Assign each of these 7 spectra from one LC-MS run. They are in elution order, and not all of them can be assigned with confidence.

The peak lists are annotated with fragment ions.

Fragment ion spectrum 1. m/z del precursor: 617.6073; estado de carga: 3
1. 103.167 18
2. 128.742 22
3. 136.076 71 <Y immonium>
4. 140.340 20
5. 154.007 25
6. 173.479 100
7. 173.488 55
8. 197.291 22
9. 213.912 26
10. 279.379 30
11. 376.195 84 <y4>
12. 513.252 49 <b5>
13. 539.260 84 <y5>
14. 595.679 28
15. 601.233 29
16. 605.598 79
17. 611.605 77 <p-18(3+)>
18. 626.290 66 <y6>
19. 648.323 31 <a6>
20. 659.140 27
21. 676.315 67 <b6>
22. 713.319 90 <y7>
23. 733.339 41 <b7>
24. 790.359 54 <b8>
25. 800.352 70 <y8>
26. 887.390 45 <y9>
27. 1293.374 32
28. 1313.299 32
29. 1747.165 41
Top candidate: RNQGGYGGSSSSSSYGSGR (confidence 0.99)
Monoisotopic mass: 1849.7939 Da
Matched intensity: 59%
Bond coverage: 10 of 18
Measured neutral mass: 1849.800 Da
Order not fixed by the main ion series: R1-G5, G16-R19

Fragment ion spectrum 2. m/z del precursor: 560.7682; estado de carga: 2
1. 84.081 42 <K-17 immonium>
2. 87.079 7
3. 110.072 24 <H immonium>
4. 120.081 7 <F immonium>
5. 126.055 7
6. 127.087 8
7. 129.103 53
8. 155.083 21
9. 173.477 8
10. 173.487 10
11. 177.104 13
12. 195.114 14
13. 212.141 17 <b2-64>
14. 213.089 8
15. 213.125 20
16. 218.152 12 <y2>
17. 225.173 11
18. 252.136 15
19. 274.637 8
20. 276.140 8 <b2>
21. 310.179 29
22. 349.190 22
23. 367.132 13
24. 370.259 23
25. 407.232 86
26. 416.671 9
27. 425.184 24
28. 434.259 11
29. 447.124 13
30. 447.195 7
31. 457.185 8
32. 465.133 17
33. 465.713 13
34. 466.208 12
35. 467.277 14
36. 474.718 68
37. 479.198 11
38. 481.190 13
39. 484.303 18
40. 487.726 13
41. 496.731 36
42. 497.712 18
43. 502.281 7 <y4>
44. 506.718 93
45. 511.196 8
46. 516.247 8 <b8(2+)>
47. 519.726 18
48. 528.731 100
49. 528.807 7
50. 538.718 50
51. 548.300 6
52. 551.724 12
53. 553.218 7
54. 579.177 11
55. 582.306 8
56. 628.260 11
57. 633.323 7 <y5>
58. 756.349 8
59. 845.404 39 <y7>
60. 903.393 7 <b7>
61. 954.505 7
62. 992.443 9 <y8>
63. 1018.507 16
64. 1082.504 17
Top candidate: KM[+15.9949]PDMHFKA (confidence 0.90)
Monoisotopic mass: 1119.5205 Da
Matched intensity: 15%
Bond coverage: 6 of 8
Protein match: Neuroblast differentiation-associated protein AHNAK (AHNAK, Q09666)
Measured neutral mass: 1119.522 Da
Order not fixed by the main ion series: P3-D4, H6-F7

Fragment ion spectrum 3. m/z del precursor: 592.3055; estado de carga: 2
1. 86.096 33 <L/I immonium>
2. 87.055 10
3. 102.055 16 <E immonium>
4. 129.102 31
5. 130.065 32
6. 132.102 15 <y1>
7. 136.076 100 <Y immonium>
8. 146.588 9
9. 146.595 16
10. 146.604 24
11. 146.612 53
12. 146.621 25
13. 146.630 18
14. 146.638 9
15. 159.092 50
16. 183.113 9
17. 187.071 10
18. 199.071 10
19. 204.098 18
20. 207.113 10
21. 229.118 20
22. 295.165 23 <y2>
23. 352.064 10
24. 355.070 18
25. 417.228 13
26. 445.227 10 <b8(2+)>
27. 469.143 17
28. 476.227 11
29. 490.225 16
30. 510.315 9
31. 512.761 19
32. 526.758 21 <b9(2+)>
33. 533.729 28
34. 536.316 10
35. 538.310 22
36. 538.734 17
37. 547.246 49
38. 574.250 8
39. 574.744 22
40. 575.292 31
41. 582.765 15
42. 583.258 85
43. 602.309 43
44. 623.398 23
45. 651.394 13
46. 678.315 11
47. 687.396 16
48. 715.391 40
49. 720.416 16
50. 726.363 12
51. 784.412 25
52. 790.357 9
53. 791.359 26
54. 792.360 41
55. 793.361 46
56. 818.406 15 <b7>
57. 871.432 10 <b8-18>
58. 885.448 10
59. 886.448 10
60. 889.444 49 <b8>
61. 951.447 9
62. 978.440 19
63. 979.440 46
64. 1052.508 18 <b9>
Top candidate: KMKETAEAYL (confidence 0.60)
Measured neutral mass: 1182.596 Da

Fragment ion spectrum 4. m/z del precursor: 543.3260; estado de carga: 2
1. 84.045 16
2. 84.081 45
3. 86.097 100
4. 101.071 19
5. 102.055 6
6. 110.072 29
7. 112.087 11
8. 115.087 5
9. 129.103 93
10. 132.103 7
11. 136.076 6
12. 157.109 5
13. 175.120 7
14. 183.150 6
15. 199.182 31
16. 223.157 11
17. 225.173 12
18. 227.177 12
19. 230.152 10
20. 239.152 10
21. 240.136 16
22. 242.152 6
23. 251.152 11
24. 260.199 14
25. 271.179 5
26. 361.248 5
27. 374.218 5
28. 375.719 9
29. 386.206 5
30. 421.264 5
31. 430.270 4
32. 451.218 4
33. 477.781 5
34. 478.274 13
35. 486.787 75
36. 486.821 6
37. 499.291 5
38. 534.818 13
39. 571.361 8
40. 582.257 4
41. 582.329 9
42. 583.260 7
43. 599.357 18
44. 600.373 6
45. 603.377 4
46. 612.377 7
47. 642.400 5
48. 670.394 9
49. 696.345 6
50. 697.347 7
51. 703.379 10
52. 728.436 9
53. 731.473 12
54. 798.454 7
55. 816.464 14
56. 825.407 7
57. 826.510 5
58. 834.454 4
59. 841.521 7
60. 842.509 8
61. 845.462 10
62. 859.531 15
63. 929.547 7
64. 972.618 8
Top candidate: unknown
Measured neutral mass: 1084.637 Da

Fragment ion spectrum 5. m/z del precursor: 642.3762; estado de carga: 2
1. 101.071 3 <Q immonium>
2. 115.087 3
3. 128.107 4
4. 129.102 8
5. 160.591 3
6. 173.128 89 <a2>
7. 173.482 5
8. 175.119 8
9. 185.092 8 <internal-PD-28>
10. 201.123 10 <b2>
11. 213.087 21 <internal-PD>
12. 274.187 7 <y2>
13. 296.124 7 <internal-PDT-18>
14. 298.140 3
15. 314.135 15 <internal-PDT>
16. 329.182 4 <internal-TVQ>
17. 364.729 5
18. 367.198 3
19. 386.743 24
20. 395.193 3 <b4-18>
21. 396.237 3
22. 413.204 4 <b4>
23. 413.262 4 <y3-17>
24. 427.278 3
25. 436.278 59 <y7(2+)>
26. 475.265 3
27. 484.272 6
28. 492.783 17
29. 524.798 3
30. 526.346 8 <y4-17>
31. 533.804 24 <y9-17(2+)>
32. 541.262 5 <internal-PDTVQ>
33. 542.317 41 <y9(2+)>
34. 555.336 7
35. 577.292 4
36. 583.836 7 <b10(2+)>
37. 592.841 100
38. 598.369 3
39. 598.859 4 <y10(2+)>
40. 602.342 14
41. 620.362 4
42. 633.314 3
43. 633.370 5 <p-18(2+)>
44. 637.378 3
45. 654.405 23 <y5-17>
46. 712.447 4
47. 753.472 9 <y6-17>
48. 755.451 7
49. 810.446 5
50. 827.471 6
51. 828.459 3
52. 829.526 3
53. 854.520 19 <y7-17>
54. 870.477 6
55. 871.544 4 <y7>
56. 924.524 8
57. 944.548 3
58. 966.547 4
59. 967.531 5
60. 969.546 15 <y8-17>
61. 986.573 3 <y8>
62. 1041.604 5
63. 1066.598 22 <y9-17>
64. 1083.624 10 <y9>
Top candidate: SLPDTVQIRRV (confidence 0.99)
Monoisotopic mass: 1282.7357 Da
Matched intensity: 59%
Bond coverage: 6 of 10
Protein match: Eukaryotic translation initiation factor 6 (EIF6, P56537)
Measured neutral mass: 1282.738 Da
Order not fixed by the main ion series: T5-R9

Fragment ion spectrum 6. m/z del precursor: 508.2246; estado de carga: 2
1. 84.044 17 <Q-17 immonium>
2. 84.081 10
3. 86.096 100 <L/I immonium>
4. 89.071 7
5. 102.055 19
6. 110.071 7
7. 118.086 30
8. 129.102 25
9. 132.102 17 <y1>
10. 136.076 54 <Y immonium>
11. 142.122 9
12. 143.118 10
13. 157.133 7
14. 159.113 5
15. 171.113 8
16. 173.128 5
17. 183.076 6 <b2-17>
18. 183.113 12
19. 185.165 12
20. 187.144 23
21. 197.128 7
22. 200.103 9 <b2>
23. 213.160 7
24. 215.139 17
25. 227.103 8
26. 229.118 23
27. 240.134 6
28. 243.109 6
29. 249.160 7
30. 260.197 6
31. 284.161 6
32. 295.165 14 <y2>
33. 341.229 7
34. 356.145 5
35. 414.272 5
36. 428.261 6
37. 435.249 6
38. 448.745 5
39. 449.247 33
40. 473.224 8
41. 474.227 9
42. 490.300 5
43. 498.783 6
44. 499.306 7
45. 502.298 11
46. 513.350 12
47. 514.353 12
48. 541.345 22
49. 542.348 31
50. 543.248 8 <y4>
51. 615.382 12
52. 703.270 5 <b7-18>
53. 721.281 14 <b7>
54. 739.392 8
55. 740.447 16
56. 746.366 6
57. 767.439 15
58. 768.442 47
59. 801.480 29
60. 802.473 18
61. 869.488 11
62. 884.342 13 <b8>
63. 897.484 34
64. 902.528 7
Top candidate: AQDGTTM[+15.9949]YI (confidence 0.75)
Measured neutral mass: 1014.435 Da
Looks chimeric with: ALRSLPEEV, 2+, precursor 507.29. Ions: y1 118.086, b3 341.229, b4 428.261, y4 473.224, b5 541.345, b7 767.439

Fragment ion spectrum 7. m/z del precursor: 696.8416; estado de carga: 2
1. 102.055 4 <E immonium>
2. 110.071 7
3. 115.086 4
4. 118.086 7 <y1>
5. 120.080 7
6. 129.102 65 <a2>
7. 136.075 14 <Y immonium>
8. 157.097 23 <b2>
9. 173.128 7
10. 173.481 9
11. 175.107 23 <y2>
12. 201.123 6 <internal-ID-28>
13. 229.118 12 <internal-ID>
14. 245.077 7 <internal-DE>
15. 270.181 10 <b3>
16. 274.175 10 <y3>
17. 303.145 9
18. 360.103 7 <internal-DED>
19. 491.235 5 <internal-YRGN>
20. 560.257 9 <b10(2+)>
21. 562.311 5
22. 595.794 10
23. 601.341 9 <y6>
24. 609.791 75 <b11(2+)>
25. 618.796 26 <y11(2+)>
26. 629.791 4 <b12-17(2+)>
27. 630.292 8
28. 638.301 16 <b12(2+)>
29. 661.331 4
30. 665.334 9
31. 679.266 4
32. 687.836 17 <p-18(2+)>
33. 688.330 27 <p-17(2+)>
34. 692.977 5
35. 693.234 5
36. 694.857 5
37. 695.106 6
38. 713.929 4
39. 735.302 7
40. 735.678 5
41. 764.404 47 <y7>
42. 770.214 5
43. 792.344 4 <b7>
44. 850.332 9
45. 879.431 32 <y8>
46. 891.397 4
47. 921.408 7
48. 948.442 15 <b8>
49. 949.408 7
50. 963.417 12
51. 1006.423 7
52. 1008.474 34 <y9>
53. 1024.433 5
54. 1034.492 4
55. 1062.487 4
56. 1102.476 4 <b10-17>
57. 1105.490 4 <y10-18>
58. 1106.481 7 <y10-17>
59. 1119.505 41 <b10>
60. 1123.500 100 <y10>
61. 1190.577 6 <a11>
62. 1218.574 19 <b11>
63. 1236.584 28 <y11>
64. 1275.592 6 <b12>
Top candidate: GVIDEDYRGNVGV (confidence 0.99)
Monoisotopic mass: 1391.6681 Da
Matched intensity: 80%
Bond coverage: 10 of 12
Protein match: Deoxyuridine 5'-triphosphate nucleotidohydrolase, mitochondrial (DUT, P33316)
Measured neutral mass: 1391.669 Da
Order not fixed by the main ion series: G1-V2, G9-N10

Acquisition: Species: Homo sapiens. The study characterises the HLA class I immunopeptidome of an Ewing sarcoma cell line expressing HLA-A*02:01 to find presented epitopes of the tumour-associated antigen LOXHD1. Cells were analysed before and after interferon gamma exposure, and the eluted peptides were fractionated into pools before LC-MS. Recorded for this sample: run type: fraction series; strain: SK-N-MC expressing HLA-A*02:01; material: cells; health: Ewing sarcoma; treatment: interferon gamma; dose: 100 IU/mL; time: 24 h; extract: HLA class I peptides (bb7.2 immunoprecipitation); fraction: 7. The peptides went into the measurement without being digested by a protease. Instrument used: Orbitrap Fusion. Fragmentation used: HCD.